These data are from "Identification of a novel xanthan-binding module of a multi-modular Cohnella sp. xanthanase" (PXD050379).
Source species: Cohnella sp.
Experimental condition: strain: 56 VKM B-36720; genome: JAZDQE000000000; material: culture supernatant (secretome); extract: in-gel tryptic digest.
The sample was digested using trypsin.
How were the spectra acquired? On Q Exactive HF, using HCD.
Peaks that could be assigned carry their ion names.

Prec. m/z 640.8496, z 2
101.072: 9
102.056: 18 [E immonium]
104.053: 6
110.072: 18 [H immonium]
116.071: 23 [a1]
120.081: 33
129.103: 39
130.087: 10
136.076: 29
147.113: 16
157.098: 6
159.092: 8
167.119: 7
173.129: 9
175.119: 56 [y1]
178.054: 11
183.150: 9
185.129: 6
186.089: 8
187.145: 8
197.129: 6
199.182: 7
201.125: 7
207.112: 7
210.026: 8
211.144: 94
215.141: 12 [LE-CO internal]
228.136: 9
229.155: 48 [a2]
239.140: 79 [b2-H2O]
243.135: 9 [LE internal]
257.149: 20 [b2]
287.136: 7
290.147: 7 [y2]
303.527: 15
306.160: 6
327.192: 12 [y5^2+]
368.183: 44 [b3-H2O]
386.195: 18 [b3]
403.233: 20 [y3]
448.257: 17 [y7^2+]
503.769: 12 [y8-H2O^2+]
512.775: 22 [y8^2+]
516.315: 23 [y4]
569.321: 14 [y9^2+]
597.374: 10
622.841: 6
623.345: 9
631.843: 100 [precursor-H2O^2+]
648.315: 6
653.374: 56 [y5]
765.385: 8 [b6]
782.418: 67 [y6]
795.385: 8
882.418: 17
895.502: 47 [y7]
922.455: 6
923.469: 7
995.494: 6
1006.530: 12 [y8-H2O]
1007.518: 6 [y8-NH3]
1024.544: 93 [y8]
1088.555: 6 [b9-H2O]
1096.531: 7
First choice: [Acetyl]-TLEIEHLLDR
How sure: more likely than not, 80%